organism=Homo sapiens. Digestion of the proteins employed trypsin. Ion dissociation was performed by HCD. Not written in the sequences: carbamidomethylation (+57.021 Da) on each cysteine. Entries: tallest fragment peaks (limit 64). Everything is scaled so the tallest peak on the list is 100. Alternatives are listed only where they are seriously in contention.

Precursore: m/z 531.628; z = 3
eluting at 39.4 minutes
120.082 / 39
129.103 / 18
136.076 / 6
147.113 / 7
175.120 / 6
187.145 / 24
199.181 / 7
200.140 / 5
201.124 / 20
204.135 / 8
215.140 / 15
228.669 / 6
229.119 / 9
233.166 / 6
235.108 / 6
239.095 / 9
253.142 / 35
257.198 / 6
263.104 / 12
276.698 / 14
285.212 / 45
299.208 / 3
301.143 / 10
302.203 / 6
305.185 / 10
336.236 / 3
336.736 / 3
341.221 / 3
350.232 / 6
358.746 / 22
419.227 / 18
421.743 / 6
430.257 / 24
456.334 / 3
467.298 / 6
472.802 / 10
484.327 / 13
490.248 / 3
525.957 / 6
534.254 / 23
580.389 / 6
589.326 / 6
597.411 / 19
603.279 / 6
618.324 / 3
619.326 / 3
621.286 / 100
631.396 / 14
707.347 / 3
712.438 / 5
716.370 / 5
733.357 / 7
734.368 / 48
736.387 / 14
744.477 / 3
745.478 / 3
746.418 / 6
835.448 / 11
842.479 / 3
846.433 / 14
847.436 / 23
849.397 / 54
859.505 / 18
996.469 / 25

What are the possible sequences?
KKNILFDLSDNTGK (confidence 99%)

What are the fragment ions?
imm. F (120.082) | b2^2 (129.103) | y1 (147.113) | internal LS (201.124) | y2 (204.135) | internal DL (229.119) | internal FD-28 (235.108) | b2 (257.198) | internal FD (263.104) | b5^2 (299.208) | y3 (305.185) | internal NIL (341.221) | y4 (419.227) | b7-17^2 (421.743) | b7^2 (430.257) | a4 (456.334) | b4-17 (467.298) | b4 (484.327) | prec-17^3 (525.957) | y5 (534.254) | b5-17 (580.389) | b5 (597.411) | y6-18 (603.279) | y6 (621.286) | y7 (734.368) | b6 (744.477) | b7-17 (842.479) | y8 (849.397) | b7 (859.505) | y9 (996.469)

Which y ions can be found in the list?
y1, y2, y3, y4, y5, y6, y7, y8 and y9.

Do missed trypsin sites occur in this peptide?
No cut occurred after K1 and K2, so the count is 2.

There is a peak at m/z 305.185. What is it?
The ion at m/z 305.185 is y3, corresponding to the last 3 residues (TGK), charge 1+.

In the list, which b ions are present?
b2, b4, b5, b6 and b7.